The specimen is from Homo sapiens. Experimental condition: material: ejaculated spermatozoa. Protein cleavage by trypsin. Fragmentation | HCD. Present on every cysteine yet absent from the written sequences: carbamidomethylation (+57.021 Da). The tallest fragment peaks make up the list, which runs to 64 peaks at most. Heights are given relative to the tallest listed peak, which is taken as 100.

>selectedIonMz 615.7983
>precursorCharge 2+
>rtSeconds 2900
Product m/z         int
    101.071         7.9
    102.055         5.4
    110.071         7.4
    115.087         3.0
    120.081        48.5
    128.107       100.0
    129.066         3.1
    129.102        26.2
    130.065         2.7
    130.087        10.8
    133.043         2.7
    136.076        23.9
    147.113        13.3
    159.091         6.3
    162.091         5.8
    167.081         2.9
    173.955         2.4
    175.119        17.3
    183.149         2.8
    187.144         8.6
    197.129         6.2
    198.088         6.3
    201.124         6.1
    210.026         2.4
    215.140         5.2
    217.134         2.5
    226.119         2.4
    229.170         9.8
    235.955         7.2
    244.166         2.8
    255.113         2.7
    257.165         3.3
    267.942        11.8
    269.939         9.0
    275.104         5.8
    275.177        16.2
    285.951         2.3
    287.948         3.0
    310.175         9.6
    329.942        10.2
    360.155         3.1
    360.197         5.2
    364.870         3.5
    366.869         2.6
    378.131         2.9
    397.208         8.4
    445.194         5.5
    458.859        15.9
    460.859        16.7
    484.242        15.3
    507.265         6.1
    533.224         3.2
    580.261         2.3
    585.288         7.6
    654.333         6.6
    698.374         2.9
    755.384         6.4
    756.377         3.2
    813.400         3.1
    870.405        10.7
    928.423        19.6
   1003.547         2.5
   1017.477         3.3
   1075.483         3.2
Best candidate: (+42.01)-LFDDLTSSYK (prob. 99%)
PTMs: acetylation on the N-terminus; Intensity explained: 58%; Bond coverage: 9 of 9; Protein: Serine/threonine-protein phosphatase 2A 56 kDa regulatory subunit alpha isoform (PPP2R5A, Q15172); Protein's organism: Homo sapiens; Precursor neutral mass: 1229.582 Da; Stretches of unproven order: none
Annotated peaks: 128.107 is a1, 120.081 is imm F, 129.102 is y1-H2O, 136.076 is imm Y, 928.423 is y8, 275.177 is a2, 484.242 is y4, 147.113 is y1, 130.087 is y1-NH3, 310.175 is y2, 187.144 is int(LT-CO), 397.208 is y3, 585.288 is y5, 197.129 is int(LT-H2O), 445.194 is int(DDLT), 215.140 is int(LT), 533.224 is b4, 1075.483 is y9, 813.400 is y7, 698.374 is y6, 378.131 is int(FDD)